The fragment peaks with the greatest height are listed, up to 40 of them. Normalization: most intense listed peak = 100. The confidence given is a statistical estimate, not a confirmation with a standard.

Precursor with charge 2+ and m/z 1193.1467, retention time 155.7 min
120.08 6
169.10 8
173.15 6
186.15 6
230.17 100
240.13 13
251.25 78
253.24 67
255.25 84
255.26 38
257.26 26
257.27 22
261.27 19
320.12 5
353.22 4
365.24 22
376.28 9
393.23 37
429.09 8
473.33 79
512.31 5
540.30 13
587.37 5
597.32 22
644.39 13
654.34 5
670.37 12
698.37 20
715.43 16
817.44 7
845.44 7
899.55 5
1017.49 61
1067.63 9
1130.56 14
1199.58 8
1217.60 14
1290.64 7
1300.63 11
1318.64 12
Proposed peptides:
1. [TMT6plex]-YFGTFGDLSTPAAIAGNPK[TMT6plex]	99%
Theoretical neutral mass: 2384.2782 Da
Error: +0.3 ppm
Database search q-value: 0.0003
From protein: Hemoglobin subunit epsilon 1 (A0A3Q2D152)
Position in protein: 42-60
Organism: Cyprinodon variegatus
Neutral mass: 2384.279 Da
Stretches of unproven order: G6-D7, P11-A12, A13-I14
Annotated peaks: 120.08 is immonium F; 169.10 is PA internal; 230.17 is whole tag; 240.13 is PAA internal; 320.12 is FGD internal; 353.22 is PAAI internal; 365.24 is a1; 376.28 is y1; 393.23 is b1; 473.33 is y2; 512.31 is a2; 540.30 is b2; 587.37 is y3; 597.32 is b3; 644.39 is y4; 670.37 is a4; 698.37 is b4; 715.43 is y5; 817.44 is a5; 845.44 is b5; 899.55 is y7; 1017.49 is b7; 1067.63 is y9; 1130.56 is b8; 1199.58 is b9-H2O; 1217.60 is b9; 1300.63 is b10-H2O; 1318.64 is b10

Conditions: Organism(s): Cyprinodon variegatus. Conditions of this sample: run type: fraction series; material: liver; sex: male; TMT mix: 5 ethinyl estradiol 100 ng/L pools and 5 solvent control (DMSO) pools; time: 7 days exposure. Digestion: trypsin. The measurements were made on LTQ Orbitrap Elite.